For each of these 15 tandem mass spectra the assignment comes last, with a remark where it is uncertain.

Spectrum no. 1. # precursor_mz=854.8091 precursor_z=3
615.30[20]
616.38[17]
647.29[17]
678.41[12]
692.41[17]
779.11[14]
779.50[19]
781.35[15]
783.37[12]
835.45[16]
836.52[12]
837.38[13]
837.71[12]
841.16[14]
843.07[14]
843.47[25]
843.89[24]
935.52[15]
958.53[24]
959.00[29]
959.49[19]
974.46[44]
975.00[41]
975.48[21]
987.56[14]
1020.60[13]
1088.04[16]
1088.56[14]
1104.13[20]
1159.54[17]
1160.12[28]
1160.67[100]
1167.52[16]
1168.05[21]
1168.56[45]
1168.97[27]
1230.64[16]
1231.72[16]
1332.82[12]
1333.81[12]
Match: no peptide assigned

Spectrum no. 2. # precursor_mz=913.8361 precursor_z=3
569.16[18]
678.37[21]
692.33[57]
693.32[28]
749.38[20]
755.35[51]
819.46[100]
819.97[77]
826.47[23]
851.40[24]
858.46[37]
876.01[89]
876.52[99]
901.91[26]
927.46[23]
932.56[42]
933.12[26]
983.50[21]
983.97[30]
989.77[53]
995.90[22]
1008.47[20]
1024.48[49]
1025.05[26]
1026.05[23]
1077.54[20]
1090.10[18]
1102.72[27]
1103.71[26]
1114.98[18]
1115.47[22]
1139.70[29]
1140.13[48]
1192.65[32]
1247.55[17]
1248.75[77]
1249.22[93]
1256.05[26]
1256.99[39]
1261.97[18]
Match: [Carbamyl]-AFTVVESVLIPLDRANVDTDAIIPK, 0.30 or other, 0.70
Assignments:
749.38,a7
819.46,y15 2+
858.46,b8-H2O
876.01,y16 2+ or y24 3+
932.56,y17 2+
989.77,b9
1090.10,y20 2+
1102.72,b10
1140.13,y21 2+
1248.75,b23 2+

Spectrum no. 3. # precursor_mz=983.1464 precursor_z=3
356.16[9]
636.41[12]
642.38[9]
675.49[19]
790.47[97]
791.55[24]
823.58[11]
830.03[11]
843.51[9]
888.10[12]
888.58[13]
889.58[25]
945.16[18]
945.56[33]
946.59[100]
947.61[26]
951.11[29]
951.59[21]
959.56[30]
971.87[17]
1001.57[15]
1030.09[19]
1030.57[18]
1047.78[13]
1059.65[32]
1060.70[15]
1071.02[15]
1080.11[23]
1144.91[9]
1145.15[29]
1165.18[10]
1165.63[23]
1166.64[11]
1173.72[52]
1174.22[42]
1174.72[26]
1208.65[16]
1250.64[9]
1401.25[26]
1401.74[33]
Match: ADTNLSGPGYANQIDAWNLGVN[Deamidated]GGLMGIK, 0.85 or other, 0.15
Error: -0.3 ppm
Assignments:
642.38,b7-NH3
675.49,y7
790.47,y8
791.55,y8 iso1
830.03,y16 2+
888.10,b17 2+
889.58,y9
945.16,b18 2+
946.59,y10
947.61,y10 iso1
951.11,y18 2+
959.56,b10-NH3
1001.57,b19 2+
1030.09,b20 2+
1059.65,y11
1060.70,y11 iso1
1145.15,y22 2+
1165.63,b23 2+
1173.72,y12
1250.64,b25 2+
1401.25,b28 2+

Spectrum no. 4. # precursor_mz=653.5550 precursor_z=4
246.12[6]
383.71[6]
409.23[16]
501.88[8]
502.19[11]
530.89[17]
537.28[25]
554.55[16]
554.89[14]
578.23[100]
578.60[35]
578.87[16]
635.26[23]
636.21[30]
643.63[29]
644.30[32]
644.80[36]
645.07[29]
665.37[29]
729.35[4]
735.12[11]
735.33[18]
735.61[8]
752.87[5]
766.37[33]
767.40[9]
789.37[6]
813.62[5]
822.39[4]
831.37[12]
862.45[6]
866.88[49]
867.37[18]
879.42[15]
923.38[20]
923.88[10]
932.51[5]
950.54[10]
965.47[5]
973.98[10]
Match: none found

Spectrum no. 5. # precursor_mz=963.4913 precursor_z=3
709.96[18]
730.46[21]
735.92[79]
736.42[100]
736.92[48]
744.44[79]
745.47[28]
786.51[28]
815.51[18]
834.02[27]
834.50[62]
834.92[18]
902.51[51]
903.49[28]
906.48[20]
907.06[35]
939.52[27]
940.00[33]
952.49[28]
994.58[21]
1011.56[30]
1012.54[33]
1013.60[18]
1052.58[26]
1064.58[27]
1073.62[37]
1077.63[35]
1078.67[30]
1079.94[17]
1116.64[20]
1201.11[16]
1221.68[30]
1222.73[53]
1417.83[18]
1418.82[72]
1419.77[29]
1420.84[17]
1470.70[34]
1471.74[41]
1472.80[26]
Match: SGTELARAPQPLPVPQ[Deamidated]EDVSAPAAGSWR, 0.65 or SGTELARAPQ[Deamidated]PLPVPQEDVSAPAAGSWR, 0.10 or other, 0.25
Assignments, taking the likeliest candidate:
736.42,y14 2+
744.44,y7
745.47,y7 iso1
815.51,y8
834.50,y16 2+
902.51,y9
903.49,y9 iso1
939.52,y18 2+
1011.56,b10
1116.64,y11
1201.11,y23 2+
1221.68,b12
1417.83,b14
1471.74,y14
1472.80,y14 iso1

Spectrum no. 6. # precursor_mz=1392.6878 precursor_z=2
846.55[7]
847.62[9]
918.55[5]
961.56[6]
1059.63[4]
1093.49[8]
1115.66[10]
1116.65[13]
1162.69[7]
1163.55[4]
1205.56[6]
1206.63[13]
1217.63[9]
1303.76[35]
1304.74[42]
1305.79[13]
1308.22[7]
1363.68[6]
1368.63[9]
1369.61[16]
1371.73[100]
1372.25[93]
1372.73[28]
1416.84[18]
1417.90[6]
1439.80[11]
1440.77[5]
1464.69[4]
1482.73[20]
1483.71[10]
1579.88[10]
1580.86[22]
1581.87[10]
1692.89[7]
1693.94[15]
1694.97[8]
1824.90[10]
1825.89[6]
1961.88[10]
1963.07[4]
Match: unidentified

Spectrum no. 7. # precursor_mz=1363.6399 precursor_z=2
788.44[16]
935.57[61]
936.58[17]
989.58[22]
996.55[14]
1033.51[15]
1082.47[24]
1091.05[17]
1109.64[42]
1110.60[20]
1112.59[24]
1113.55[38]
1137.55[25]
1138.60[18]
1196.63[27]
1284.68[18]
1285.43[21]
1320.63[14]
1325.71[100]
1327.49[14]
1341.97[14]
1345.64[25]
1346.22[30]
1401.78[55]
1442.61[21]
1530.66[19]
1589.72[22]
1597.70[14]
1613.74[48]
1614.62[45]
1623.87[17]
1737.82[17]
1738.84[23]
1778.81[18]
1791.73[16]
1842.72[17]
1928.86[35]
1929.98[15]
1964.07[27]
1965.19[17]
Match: IGIFDN[Deamidated]HSLDGSNAFSDFGTNALNAK, 0.75 or IGIFDNHSLDGSN[Deamidated]AFSDFGTNALNAK, 0.05 or other, 0.20
Assignments, taking the likeliest candidate:
788.44,y8
935.57,y9
936.58,y9 iso1
1033.51,y10-NH3 or y20 2+
1091.05,y21 2+
1113.55,b10
1137.55,y11
1138.60,y11 iso1
1284.68,y12
1442.61,b14
1589.72,b15
1613.74,y16
1614.62,y16 iso1
1791.73,b17
1928.86,y19
1929.98,y19 iso1

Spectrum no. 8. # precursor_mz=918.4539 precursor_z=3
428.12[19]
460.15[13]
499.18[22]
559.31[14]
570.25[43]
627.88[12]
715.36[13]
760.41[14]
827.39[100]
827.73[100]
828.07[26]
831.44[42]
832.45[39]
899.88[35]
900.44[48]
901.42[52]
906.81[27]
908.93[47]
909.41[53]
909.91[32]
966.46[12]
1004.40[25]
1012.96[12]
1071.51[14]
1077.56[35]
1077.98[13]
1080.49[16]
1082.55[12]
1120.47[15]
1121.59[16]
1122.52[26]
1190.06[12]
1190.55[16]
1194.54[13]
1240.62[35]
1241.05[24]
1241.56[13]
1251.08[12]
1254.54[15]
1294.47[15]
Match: DHLDIQ[Deamidated]VHGNQVYISGNKTEEVEK, 0.40 or DHLDIQVHGNQVYISGN[Deamidated]KTEEVEK, 0.15 or DHLDIQVHGNQ[Deamidated]VYISGNKTEEVEK, 0.05 or DHLDIQVHGNQVYISGNKTEEVEK selected as M+1, 0.05 or other, 0.35
Assignments, taking the likeliest candidate:
966.46,y17 2+
1071.51,y19-H2O 2+
1080.49,y19 2+
1120.47,y10
1190.55,b21 2+
1194.54,y21 2+
1240.62,b11-H2O
1251.08,y22 2+

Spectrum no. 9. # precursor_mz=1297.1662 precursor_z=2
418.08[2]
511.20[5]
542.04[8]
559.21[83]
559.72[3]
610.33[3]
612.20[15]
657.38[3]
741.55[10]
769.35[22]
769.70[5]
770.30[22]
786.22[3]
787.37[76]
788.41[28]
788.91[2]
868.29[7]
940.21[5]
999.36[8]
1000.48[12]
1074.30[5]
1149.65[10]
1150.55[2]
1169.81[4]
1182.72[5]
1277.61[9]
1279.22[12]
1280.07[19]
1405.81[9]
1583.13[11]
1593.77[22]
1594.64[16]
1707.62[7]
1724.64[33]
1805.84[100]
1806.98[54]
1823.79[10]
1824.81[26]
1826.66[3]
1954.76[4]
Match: GLLAREEVPALQQGMPDLDNAAQR selected as M+1, 0.90
Assignments:
511.20,b5
559.21,y5
612.20,a6
769.35,b7
787.37,y7
788.41,y7 iso1
868.29,b8
999.36,y9
1149.65,b11
1150.55,b11 iso1
1277.61,b12
1405.81,b13
1593.77,b15
1594.64,b15 iso1
1707.62,y16-NH3
1724.64,y16
1805.84,b17
1806.98,b17 iso1
1823.79,y17

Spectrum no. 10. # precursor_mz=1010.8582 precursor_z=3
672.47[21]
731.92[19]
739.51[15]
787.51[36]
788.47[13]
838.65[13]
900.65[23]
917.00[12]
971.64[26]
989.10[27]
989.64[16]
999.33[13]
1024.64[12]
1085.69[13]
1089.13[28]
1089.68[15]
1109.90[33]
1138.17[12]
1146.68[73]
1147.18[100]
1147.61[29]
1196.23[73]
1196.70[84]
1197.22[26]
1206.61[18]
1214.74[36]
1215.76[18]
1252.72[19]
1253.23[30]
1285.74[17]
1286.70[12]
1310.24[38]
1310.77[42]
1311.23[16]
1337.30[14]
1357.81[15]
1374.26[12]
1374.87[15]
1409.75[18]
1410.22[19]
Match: VLAQDLVDEATGEVIVAANEALDAEILAR + a sodium ion in place of a proton (+21.982 Da) (site open), 0.90
Assignments:
672.47,y6
731.92,b14 2+
739.51,b7
787.51,y7
900.65,y8
971.64,y9
989.10,y19 2+
1024.64,y20 2+
1089.13,y21 2+
1146.68,y22 2+
1196.23,y23 2+
1214.74,y11
1252.72,y24 2+
1285.74,y12
1286.70,y12 iso1
1310.24,y25 2+
1374.26,y26 2+
1409.75,y27 2+

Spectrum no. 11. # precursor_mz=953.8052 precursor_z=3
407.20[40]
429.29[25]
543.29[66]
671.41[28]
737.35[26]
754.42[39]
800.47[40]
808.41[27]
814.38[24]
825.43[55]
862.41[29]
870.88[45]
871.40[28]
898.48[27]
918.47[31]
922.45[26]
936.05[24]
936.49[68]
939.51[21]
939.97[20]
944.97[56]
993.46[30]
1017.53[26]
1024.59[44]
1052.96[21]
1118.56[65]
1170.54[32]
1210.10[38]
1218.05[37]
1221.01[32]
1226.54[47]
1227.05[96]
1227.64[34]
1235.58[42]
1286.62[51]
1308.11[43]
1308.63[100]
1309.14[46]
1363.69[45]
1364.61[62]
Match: FINLQTHYTPAGQ[Deamidated]TDFAQAYALYPK, 0.65 or FIN[Deamidated]LQTHYTPAGQTDFAQAYALYPK, 0.05 or FINLQ[Deamidated]THYTPAGQTDFAQAYALYPK, 0.05 or other, 0.25
Assignments, taking the likeliest candidate:
407.20,y3
737.35,y6-NH3 or b13 2+
754.42,y6
808.41,y7-NH3
814.38,y15-NH3 2+ or y15-H2O 2+
825.43,y7
862.41,y16-H2O 2+
871.40,y16 2+
918.47,b16 2+
944.97,b17-H2O 2+
1017.53,b8
1024.59,y9
1118.56,b9
1170.54,b21 2+
1227.05,b22 2+
1286.62,y11 or b11
1308.63,b23 2+

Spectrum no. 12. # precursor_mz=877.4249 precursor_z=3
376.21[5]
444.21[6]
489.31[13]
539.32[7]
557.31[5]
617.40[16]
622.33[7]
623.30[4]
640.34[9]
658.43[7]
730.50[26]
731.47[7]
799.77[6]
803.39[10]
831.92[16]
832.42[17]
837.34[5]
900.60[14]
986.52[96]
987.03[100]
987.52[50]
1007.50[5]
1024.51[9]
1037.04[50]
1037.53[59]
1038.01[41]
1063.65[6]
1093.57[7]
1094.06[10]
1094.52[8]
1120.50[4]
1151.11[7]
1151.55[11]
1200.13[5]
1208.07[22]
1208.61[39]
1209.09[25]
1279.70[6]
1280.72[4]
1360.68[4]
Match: TLNDLTPIVGGTMNTIHSMTN[Deamidated]DQR, 0.30 or TLNDLTPIVGGTMNTIHSMTNDQ[Deamidated]R, 0.30 or TLNDLTPIVGGTMN[Deamidated]TIHSMTNDQR, 0.15 or TLNDLTPIVGGTMNTIHSMTNDQR selected as M+1, 0.10 or other, 0.15
Assignments, taking the likeliest candidate:
444.21,b4
539.32,b5-H2O
557.31,b5
617.40,y5-NH3
640.34,b6-H2O
658.43,b6
832.42,y15 2+
987.03,y18 2+
1007.50,b10-NH3
1024.51,b10
1037.53,y19 2+
1063.65,b11-H2O
1094.06,y20 2+
1151.55,y21 2+
1208.61,y22 2+

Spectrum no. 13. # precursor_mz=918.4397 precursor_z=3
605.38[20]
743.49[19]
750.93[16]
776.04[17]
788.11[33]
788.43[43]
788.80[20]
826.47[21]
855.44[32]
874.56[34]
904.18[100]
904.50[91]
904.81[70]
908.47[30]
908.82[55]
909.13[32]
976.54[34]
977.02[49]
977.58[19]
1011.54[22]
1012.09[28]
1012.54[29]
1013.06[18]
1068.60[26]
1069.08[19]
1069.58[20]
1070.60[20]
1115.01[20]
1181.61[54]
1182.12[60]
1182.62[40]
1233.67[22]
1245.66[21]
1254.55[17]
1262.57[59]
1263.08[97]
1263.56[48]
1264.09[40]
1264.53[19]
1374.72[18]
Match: [Carbamyl]-FSNPELAHAAANIEGDEAMHFAVLR, 0.35 or other, 0.65
Assignments:
605.38,y5
788.43,y22 3+
826.47,y23 3+
855.44,y7-H2O or y24 3+
976.54,y18 2+
1012.09,y19 2+
1068.60,y20 2+
1181.61,y22 2+
1233.67,b23 2+
1245.66,y11
1374.72,y12

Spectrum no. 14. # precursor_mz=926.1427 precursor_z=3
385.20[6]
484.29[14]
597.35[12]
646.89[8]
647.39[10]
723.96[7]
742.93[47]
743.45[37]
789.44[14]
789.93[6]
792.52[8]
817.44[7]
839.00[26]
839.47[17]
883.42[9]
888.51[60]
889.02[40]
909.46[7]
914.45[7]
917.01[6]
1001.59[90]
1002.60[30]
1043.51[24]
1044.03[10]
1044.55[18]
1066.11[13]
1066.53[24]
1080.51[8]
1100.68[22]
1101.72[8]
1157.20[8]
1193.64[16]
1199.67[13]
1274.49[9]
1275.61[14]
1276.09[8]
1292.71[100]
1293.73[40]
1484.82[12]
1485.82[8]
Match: unassigned

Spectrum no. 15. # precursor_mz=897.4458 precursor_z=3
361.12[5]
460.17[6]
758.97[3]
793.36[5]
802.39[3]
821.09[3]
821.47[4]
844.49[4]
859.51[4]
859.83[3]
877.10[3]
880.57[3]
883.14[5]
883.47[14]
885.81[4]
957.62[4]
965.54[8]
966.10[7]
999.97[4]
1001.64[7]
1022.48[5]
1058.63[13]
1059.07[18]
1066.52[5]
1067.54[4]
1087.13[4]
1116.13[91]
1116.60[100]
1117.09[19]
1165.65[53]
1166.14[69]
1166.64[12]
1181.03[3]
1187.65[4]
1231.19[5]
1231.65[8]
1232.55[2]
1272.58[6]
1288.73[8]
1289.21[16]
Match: [Carbamyl]-ADMVDDAELLELVEMEVRELLSK, 0.35 or other, 0.65
Assignments:
361.12,b3
965.54,y16 2+
1058.63,y18 2+
1116.13,y19 2+ or b19 2+
1165.65,y20 2+
1231.19,y21 2+
1272.58,b22 2+
1288.73,y22 2+

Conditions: Sample species: Acidithiobacillus caldus. Proteolytic enzyme: trypsin. Acquired on LTQ Orbitrap Elite. Low-resolution MS/MS; allow 0.5 m/z on fragment masses.